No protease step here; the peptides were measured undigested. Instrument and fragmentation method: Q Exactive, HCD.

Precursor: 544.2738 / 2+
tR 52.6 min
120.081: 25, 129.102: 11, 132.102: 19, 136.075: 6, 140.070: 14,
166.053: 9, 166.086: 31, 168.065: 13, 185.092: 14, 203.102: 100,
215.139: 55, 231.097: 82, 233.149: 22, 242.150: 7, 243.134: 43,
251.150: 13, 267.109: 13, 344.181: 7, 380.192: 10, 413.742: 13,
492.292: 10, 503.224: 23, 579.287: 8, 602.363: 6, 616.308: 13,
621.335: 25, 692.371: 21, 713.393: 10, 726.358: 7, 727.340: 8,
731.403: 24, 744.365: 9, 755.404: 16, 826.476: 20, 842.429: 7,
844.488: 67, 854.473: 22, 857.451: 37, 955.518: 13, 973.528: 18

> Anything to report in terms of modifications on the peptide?
Modifications to report: none.

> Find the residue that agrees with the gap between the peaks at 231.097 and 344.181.
Gap of 113.084 observed, consistent with residue mass 113.084 for leucine or isoleucine (L/I).

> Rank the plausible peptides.
TELQLHEAF
Reliability: 99%
Runners-up: none

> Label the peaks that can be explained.
120.081 immonium F, 166.086 y1, 203.102 a2, 231.097 b2, 344.181 b3, 380.192 internal LHE, 492.292 internal LQLH, 503.224 y4, 616.308 y5, 726.358 y6-H2O, 727.340 y6-NH3, 744.365 y6, 857.451 y7

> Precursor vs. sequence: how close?
A theoretical m/z of 544.2746 puts the error at -1.4 ppm.

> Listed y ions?
y1, y4, y5, y6 and y7.